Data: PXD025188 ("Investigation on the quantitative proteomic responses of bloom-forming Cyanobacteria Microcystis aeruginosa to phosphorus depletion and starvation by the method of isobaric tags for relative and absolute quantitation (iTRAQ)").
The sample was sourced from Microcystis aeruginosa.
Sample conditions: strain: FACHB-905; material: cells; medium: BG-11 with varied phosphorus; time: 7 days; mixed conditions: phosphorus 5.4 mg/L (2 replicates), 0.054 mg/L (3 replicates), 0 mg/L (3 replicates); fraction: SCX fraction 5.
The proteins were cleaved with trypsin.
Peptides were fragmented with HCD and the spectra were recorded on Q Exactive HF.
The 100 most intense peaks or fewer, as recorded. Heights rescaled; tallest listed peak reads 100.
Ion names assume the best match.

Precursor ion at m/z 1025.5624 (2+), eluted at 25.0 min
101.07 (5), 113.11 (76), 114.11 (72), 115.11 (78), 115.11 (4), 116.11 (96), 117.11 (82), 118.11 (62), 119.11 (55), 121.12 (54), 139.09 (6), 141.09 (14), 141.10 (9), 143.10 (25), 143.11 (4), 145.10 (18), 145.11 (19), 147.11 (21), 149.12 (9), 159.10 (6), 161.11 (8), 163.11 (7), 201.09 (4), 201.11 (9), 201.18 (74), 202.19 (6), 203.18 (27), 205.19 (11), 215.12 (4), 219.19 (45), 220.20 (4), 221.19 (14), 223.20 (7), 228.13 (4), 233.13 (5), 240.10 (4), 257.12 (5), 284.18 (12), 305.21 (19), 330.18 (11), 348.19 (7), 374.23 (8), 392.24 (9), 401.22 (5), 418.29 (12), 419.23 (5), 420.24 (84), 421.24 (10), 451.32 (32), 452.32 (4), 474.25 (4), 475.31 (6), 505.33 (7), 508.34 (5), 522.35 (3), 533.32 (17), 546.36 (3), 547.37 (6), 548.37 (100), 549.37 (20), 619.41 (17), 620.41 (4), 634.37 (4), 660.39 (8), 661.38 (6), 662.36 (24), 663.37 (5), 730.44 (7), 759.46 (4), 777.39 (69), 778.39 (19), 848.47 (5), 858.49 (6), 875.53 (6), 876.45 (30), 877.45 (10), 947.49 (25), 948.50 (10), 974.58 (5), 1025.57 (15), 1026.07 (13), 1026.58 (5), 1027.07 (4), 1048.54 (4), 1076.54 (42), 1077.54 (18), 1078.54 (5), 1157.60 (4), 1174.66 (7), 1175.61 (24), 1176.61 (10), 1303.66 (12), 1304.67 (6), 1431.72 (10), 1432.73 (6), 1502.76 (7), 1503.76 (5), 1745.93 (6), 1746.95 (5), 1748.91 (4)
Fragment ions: 451.32: y1, 548.37: y2, 619.41: y3, 875.53: y5, 974.58: y6, 1174.66: y8, 420.24: b1, 533.32: b2, 662.36: b3, 777.39: b4, 876.45: b5, 947.49: b6, 1076.54: b7, 1175.61: b8, 1303.66: b9, 1431.72: b10, 1502.76: b11, 730.44: y4-NH3, 858.49: y5-NH3, 1157.60: b8-H2O, 392.24: a1, 505.33: a2, 634.37: a3, 848.47: a5, 1048.54: a7, 1025.57: p 2+, 201.09: internal AE, 228.13: internal VQ, 257.12: internal QQ, 101.07: immonium Q, 305.21: cleaved tag, 113.11: reporter, 114.11: reporter, 115.11: reporter, 115.11: reporter, 116.11: reporter, 117.11: reporter, 118.11: reporter, 119.11: reporter, 121.12: reporter, 421.24: b1 iso1, 452.32: y1 iso1, 549.37: y2 iso1, 620.41: y3 iso1, 663.37: b3 iso1, 778.39: b4 iso1, 877.45: b5 iso1, 948.50: b6 iso1, 1026.07: p 2+ iso1, 1077.54: b7 iso1, 1078.54: b7 iso2, 1176.61: b8 iso1, 1304.67: b9 iso1, 1432.73: b10 iso1, 1503.76: b11 iso1
Sequences that fit:
1. [iTRAQ8plex]-DLQ[Deamidated]DVAEVQQAPK[iTRAQ8plex] (0.98)
Backbone bonds with an ion: 12 of 12; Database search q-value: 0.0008; Organism: Microcystis aeruginosa; Neutral mass: 2049.110 Da; Residues whose order the peaks leave open: none